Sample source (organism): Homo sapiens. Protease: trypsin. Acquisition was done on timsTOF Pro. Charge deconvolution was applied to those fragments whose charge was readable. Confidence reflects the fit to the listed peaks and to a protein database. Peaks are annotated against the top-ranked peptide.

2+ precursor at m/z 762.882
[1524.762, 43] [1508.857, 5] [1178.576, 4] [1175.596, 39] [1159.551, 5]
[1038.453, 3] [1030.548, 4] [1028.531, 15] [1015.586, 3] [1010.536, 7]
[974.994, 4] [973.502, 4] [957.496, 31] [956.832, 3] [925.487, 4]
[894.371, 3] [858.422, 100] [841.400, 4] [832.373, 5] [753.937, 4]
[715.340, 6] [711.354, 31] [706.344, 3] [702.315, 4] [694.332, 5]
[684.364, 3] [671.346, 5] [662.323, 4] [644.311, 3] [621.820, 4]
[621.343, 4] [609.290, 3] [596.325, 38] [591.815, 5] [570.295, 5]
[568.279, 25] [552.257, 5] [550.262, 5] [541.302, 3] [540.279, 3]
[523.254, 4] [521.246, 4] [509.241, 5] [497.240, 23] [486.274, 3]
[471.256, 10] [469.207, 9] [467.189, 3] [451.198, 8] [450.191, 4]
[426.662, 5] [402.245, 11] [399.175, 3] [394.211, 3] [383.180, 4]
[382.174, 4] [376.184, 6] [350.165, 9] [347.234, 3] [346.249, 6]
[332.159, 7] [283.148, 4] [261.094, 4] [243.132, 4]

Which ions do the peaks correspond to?
| m/z | ion |
|---|---|
| 402.25 | y4 |
| 596.33 | y6 |
| 711.35 | y7 |
| 858.42 | y8 |
| 957.50 | y9 |
| 1028.53 | y10 |
| 1175.60 | y11 |
| 350.17 | b3 |
| 497.24 | b4 |
| 568.28 | b5 |
| 694.33 | y7-NH3 |
| 841.40 | y8-NH3 |
| 1010.54 | y10-H2O |
| 332.16 | b3-H2O |
| 550.26 | b5-H2O |
| 540.28 | a5 |
| 1524.76 | precursor |
| 382.17 | int. YFA |
| 469.21 | int. SYFA |

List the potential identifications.
VSYFAVFDGHGGIR [high, 99%]

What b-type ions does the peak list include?
b3, b4 and b5.

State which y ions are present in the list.
y4, y6, y7, y8, y9, y10 and y11.